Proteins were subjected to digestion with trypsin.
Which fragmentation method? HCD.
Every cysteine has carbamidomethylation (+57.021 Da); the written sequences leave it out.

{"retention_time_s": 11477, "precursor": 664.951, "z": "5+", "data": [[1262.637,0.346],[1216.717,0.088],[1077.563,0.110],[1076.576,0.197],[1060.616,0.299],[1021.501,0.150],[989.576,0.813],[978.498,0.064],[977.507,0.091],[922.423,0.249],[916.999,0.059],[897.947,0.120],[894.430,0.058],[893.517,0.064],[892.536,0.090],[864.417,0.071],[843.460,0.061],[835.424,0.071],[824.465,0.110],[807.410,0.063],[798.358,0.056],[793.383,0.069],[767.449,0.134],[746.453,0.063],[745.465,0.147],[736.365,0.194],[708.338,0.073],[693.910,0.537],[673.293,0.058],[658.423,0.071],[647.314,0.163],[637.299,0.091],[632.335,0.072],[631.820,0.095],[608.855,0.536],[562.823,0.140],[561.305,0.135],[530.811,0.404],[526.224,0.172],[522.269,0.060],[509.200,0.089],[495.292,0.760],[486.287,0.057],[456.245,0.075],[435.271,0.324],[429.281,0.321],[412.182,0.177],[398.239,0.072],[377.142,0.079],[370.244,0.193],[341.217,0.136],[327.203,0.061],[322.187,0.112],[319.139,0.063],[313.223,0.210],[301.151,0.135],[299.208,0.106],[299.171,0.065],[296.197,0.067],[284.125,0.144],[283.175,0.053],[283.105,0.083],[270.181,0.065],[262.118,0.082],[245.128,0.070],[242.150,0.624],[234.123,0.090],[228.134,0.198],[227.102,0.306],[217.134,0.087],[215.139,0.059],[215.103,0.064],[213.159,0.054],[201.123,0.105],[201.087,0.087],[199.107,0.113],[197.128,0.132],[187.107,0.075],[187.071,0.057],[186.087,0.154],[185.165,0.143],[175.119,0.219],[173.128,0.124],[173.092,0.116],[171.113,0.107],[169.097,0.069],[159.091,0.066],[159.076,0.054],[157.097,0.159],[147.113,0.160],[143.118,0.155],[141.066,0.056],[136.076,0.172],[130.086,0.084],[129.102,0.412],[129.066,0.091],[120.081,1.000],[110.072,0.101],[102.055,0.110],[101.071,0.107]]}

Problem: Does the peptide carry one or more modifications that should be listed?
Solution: No, none to report.

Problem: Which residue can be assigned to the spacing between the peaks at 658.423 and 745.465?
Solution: The difference is 87.042, which corresponds to serine (S), residue mass 87.032.

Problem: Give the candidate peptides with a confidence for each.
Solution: AGLVDVDGHLVGEPEGQNFGLGVAPFSTKPGKK [99%]

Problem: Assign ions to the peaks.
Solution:
ion	m/z
a2	101.071
E immonium	102.055
H immonium	110.072
F immonium	120.081
b2	129.066
y1-H2O	129.102
y1-NH3	130.086
internal GL-CO	143.118
y1	147.113
internal VG	157.097
internal GE-CO	159.076
internal AP	169.097
internal GL	171.113
internal LV-CO	185.165
internal GQ	186.087
internal GE	187.071
internal VD-CO	187.107
internal EP-CO	199.107
internal LV	213.159
internal VD	215.103
internal PF-CO	217.134
internal EP	227.102
internal GLG	228.134
internal NF-CO	234.123
b3	242.150
internal PF	245.128
internal NF	262.118
internal GLV	270.181
internal KPG	283.175
internal GEP	284.125
a4	313.223
internal NFG	319.139
internal TKP	327.203
b4	341.217
internal PEGQ	412.182
y4	429.281
b5	456.245
y9-H2O++	486.287
y9++	495.292
internal PEGQN	526.224
y10++	530.811
internal PFSTK	561.305
y12++	608.855
b13++	631.820
y6	658.423
internal PEGQNF	673.293
y14++	693.910
y7	745.465
y15++	767.449
y16++	824.465
b9	864.417
b18++	894.430
y18++	916.999
b10	977.507
y9	989.576
y10	1060.616
b11	1076.576
y12	1216.717
b13	1262.637

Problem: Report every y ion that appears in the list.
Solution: y1, y4, y6, y7, y9, y10, y12, y14, y15, y16 and y18.

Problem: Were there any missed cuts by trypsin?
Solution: 1 in total, after K32.

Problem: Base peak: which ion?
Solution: m/z 120.081 corresponds to F immonium, i.e. the immonium ion of phenylalanine.